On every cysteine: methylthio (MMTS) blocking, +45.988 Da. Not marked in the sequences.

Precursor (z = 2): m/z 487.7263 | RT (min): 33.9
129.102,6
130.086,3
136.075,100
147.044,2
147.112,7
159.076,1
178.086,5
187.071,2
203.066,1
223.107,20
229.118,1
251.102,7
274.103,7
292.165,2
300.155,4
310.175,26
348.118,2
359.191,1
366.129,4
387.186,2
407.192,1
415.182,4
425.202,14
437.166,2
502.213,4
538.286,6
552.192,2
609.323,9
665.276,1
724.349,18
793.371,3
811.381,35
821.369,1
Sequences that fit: {"YSDAIDYK": "high, 99%"}
Modified residues: none
Formula: C44H63N9O16
Explained intensity: 95%
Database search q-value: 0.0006
Neutral mass: 973.438 Da
Residues the ladder does not order: none
Assigned peaks:
y1 +K 147.112
y2 +Y 310.175
y3 +D 425.202
y4 +I 538.286
y5 +A 609.323
y6 +D 724.349
y7 +S 811.381
b2 +YS 251.102
b3 +D 366.129
b4 +A 437.166
b6 +ID 665.276
y1-H2O 129.102
y1-NH3 130.086
y2-H2O 292.165
y3-H2O 407.192
y7-H2O 793.371
b3-H2O 348.118
a2 223.107
DA-CO internal 159.076
DA internal 187.071
SD internal 203.066
ID internal 229.118
SDA internal 274.103
DAI internal 300.155
SDAI internal 387.186
DAID internal 415.182
immonium Y 136.075

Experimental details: Enzyme used for proteolysis: trypsin. MS2 fragmentation method: HCD.